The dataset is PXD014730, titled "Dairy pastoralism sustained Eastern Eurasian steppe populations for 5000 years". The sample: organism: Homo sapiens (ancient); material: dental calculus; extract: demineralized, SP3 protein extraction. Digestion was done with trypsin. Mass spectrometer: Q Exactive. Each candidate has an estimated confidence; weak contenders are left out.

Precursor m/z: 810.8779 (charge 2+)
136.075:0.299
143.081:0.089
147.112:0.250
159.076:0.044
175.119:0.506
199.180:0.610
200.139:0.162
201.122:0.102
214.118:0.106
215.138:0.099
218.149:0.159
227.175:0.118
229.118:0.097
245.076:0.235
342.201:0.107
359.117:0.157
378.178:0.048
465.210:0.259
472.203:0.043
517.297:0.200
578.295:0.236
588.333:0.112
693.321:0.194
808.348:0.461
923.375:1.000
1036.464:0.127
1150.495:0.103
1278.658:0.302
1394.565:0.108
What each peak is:
y_8: 923.38
a_2: 199.18
y_7: 808.35
y_4: 465.21
y_1: 147.11
y_5: 578.30
DE internal: 245.08
y_6: 693.32
y_2-H2O: 200.14
y_2: 218.15
DEN internal: 359.12
y_9: 1036.46
b_2: 227.18
y_12: 1394.57
b_3: 342.20
y_10: 1150.50
y_2-NH3: 201.12
LD internal: 229.12
y_3: 378.18
LDEN internal: 472.20
Likeliest peptide: LLDENIDDDISC[+57.0215]AK - 99%
Mods: carbamidomethylation on C12 | Formula: C66H109N17O28S | Intensity explained: 72% | Neutral mass: 1619.741 Da